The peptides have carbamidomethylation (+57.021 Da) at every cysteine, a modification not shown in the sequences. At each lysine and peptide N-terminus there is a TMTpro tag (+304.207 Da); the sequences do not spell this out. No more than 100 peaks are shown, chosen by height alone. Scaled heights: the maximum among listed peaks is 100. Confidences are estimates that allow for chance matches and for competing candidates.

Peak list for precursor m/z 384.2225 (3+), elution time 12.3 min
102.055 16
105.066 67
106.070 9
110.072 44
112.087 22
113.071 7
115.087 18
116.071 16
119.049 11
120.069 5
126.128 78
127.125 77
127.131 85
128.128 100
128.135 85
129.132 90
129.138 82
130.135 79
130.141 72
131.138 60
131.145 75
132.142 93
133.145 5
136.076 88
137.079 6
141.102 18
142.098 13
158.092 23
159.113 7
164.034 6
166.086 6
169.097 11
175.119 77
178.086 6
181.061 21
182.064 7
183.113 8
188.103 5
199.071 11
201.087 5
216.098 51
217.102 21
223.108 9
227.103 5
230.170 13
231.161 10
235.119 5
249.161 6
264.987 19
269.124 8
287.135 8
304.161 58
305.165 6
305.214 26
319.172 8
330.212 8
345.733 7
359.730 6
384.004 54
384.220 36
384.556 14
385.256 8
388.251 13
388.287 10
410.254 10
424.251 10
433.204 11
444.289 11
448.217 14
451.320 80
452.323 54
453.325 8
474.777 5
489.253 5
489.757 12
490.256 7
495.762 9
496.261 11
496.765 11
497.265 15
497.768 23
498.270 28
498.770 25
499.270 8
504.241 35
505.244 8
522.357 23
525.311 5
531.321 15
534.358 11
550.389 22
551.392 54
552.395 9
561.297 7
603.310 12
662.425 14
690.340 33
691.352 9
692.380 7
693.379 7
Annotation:
m/z 102.055: E immonium
m/z 112.087: R-NH3 immonium
m/z 126.128: tag reporter
m/z 127.125: tag reporter
m/z 127.131: tag reporter
m/z 128.128: tag reporter
m/z 128.135: tag reporter
m/z 129.132: tag reporter
m/z 129.138: tag reporter
m/z 130.135: tag reporter
m/z 130.141: tag reporter
m/z 131.138: tag reporter
m/z 131.145: tag reporter
m/z 132.142: tag reporter
m/z 133.145: tag reporter
m/z 158.092: y1-NH3+
m/z 175.119: y1+
m/z 231.161: b1++
m/z 287.135: y2-NH3+
m/z 304.161: y2+
m/z 305.165: y2+ isotope
m/z 305.214: whole tag
m/z 359.730: b4++
m/z 384.220: parent+++
m/z 384.556: parent+++ isotope
m/z 424.251: b5++
m/z 433.204: y3+
m/z 504.241: y4+
m/z 505.244: y4+ isotope
m/z 531.321: b2-NH3+
m/z 603.310: y5+
m/z 690.340: y6+
Ranking:
  RSVAEER (99%)
Elemental formula: C41[13C]7H84N14[15N]2O16
Calculated monoisotopic mass: 1149.6427 Da
Matched intensity: 55%
Precursor neutral mass: 1149.646 Da
Residues the ladder does not order: none

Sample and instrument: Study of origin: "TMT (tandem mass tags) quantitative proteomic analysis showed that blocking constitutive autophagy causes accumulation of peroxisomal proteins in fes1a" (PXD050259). Source species: Arabidopsis thaliana. The sample: material: seedlings; medium: MS solid medium. Protease for the digest: trypsin. How were the spectra acquired? On Q Exactive HF, using HCD.